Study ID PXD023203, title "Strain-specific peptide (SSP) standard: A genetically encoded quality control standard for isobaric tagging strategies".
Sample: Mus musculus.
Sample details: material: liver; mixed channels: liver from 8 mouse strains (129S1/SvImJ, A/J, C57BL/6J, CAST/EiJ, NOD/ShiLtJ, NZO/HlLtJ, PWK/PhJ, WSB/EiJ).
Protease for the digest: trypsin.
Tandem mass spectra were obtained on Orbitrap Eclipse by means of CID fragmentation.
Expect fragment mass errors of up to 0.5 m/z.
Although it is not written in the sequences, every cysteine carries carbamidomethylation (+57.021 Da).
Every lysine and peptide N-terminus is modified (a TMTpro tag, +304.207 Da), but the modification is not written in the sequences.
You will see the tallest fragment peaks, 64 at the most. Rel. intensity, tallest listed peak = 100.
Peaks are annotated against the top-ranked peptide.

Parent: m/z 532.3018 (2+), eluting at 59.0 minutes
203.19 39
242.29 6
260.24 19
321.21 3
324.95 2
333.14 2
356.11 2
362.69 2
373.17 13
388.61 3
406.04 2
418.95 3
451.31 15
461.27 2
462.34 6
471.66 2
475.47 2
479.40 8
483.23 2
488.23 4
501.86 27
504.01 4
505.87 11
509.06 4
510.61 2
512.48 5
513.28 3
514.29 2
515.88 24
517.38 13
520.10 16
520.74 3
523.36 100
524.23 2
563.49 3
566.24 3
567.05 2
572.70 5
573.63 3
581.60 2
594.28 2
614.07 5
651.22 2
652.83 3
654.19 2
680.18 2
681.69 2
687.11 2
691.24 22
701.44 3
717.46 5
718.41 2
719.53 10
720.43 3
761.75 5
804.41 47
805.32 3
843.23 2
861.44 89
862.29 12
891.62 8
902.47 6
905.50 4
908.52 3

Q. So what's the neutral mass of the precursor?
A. From (m/z − 1.00728) × 2 we get 1062.589 Da.

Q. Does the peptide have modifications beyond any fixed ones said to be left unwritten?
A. No, none to report.

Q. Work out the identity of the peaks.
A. 523.36 p-H2O++, 861.44 b6+, 804.41 b5+, 203.19 y2+, 691.24 b4+, 260.24 y3+, 373.17 y4+, 862.29 b6+ isotope, 488.23 y5+, 805.32 b5+ isotope

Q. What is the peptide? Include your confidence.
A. GTLDLGPS (high)